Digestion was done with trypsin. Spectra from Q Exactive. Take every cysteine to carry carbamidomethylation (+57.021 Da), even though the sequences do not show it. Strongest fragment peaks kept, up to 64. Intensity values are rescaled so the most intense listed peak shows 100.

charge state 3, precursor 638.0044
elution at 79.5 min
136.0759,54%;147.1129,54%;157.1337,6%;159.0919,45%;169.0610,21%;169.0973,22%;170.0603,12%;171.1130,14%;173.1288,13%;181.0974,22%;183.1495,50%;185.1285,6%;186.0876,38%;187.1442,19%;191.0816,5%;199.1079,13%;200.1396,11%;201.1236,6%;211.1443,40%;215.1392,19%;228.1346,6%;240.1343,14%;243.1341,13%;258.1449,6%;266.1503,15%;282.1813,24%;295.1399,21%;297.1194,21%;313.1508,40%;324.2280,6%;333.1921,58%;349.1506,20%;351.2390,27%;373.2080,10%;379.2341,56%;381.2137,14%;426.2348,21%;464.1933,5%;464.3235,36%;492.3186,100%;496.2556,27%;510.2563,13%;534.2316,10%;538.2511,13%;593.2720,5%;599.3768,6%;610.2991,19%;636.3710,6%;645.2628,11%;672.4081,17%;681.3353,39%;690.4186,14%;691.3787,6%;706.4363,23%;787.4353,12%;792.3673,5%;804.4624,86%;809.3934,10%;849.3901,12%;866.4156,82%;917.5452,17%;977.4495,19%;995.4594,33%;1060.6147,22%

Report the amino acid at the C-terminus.
Lysine [K].

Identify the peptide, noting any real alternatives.
LPAPIPTNLEGQANYWK
Assignment confidence: very high, 98%
Alternative assignments: none

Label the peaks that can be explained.
Y immonium	136.08
y1	147.11
W immonium	159.09
internal PA	169.10
internal PT-CO	171.11
internal PT-H2O	181.10
a2	183.15
internal GQ	186.09
internal PT	199.11
internal NL-CO	200.14
b2	211.14
internal LE-CO	215.14
internal NL	228.13
internal LE	243.13
internal PAP	266.15
b3	282.18
internal PTN-H2O	295.14
internal PTN	313.15
y2	333.19
internal ANY	349.15
a4	351.24
b4	379.23
internal IPTN	426.23
internal NYW	464.19
a5	464.32
b5	492.32
y3	496.26
y4-NH3	593.27
y4	610.30
internal PIPTNL	636.37
b7-H2O	672.41
y5	681.34
b7	690.42
b8-NH3	787.44
y6-NH3	792.37
b8	804.46
y6	809.39
y7-NH3	849.39
y7	866.42
b9	917.55
y8-H2O	977.45
y8	995.46

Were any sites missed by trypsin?
No site was missed.

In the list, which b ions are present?
b2, b3, b4, b5, b7, b8 and b9.